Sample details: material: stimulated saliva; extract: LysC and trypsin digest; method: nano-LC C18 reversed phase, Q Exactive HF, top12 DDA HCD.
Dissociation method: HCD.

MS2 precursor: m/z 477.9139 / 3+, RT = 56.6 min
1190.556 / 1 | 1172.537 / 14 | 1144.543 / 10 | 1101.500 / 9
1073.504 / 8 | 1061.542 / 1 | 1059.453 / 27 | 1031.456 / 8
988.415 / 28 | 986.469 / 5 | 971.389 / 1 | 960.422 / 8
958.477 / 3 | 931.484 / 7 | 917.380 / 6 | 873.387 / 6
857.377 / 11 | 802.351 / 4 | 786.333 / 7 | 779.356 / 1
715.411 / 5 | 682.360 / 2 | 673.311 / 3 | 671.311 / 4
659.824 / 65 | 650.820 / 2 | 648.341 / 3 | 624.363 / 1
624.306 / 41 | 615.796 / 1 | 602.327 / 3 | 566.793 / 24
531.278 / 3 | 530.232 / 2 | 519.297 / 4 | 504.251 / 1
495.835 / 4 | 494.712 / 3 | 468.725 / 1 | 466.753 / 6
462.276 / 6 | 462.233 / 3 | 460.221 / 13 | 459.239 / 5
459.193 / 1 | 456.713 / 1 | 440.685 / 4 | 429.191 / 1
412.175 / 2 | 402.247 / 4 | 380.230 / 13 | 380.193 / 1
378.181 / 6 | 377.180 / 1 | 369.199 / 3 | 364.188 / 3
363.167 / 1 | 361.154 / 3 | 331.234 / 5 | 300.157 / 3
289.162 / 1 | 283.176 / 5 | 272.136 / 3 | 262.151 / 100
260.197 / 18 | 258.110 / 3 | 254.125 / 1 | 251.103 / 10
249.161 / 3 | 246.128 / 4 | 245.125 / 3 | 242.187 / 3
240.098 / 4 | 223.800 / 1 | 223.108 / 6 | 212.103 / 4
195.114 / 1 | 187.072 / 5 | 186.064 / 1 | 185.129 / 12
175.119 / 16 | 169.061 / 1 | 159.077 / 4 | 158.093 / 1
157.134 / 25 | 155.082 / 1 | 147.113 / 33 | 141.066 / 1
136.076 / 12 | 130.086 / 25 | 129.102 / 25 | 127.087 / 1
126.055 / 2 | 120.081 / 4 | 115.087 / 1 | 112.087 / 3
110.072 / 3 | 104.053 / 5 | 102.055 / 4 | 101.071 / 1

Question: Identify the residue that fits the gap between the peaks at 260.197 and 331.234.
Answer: The gap amounts to 71.037; the matching residue is alanine (A) at residue mass 71.037.

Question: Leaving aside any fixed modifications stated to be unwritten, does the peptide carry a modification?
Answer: No, there is none to report.

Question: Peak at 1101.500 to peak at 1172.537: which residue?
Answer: Observed difference: 71.037. Matching residue: alanine (A). Residue mass: 71.037.

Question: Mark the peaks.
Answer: 147.113 y1 +K; 260.197 y2 +L; 331.234 y3 +A; 462.276 y4 +M; 648.341 y6 +GE; 466.753 y8^2+ +QR; 1061.542 y9 +E; 531.278 y9^2+; 566.793 y10^2+ +A; 624.306 y11^2+ +D; 659.824 y12^2+ +A; 185.129 b2 +IA; 300.157 b3 +D; 1101.500 b10; 1172.537 b11 +A; 129.102 y1-H2O; 130.086 y1-NH3; 242.187 y2-H2O; 615.796 y11-NH3^2+; 650.820 y12-H2O^2+; 157.134 a2; 1073.504 a10; 1144.543 a11; 258.110 internal-ADA; 101.071 imm. Q; 102.055 imm. E; 104.053 imm. M; 112.087 imm. R-NH3

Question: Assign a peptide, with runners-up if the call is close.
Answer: IADAEQRGEMALK
How sure: 99%
Other candidates: none

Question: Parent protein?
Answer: Keratin, type II cytoskeletal 6A (KRT6A, P02538), residues 409 to 421; number of other genes with the same peptide: 2.

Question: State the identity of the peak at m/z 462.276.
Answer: The identity of the m/z 462.276 peak is y4: the last 4 residues (MALK), charge 1+.

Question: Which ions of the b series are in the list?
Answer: b2, b3, b10 and b11.

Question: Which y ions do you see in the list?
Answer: y1, y2, y3, y4, y6, y8, y9, y10, y11 and y12.